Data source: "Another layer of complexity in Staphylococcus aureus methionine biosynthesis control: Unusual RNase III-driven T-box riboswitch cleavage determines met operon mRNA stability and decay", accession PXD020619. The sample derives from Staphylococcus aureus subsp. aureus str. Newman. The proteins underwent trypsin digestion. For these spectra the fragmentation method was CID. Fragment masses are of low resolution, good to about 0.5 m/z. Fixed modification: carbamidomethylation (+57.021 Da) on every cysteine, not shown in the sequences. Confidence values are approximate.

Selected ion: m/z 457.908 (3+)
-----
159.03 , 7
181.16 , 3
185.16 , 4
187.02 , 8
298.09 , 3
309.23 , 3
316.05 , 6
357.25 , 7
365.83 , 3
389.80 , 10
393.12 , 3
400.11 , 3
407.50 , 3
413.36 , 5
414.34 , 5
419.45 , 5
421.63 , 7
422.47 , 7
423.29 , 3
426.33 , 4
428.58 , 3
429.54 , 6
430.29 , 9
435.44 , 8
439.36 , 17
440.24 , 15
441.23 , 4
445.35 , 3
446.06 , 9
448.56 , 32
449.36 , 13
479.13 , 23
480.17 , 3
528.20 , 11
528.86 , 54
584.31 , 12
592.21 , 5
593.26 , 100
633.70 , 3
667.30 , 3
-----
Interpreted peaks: 185.16 (y1); 479.13 (y8(2+)); 528.86 (y9(2+)); 593.26 (y10(2+)); 187.02 (b2); 316.05 (b3); 439.36 (y3-H2O); 584.31 (y10-H2O(2+)); 298.09 (b3-H2O); 159.03 (a2)
Likeliest peptide: DAEVNAEADK[Label:13C(6)15N(2)]K[Label:13C(6)15N(2)]R[Label:13C(6)15N(4)] (tentative, 60%)
Precursor neutral mass: 1370.702 Da